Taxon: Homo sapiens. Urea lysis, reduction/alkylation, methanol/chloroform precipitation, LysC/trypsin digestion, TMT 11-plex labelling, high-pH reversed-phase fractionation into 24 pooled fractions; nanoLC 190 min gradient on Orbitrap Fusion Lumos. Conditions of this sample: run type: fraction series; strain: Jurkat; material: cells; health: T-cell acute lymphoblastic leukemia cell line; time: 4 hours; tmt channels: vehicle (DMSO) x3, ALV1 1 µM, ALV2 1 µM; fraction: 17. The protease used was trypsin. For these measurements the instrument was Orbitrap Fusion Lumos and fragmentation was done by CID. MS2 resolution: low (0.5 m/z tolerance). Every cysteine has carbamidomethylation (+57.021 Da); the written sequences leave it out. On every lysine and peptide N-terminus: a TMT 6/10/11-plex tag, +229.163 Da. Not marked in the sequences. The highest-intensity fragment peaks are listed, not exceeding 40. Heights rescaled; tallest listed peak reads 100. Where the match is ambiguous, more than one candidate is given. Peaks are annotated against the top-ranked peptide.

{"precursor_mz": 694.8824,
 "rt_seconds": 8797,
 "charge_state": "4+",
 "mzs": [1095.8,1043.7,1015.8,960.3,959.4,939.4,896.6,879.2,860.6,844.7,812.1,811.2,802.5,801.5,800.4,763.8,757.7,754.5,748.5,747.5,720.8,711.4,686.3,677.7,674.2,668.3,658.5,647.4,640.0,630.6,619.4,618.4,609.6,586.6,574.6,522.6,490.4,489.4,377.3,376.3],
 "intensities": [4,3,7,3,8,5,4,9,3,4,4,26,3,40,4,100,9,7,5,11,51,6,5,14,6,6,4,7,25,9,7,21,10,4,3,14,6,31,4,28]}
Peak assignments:
y1 376.3
y1 M+1 377.3
y2 489.4
y2 M+1 490.4
b8++ 522.6
y3 618.4
y3 M+1 619.4
b16+++ 640.0
b17+++ 677.7
b18+++ 720.8
y4 747.5
y4 M+1 748.5
b19+++ 763.8
b20+++ 801.5
y12++ 811.2
y5 860.6
b15++ 879.2
b8 1043.7
Candidates, best first: {"ILSDVTQGLPHAHSACLEELK": 0.99}
Modified residues: only the fixed ones | Elemental formula: C116[13C]8H204N30[15N]2O37S | Monoisotopic mass: 2775.4995 Da | Explained intensity: 76% | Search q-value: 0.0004 | Organism: Homo sapiens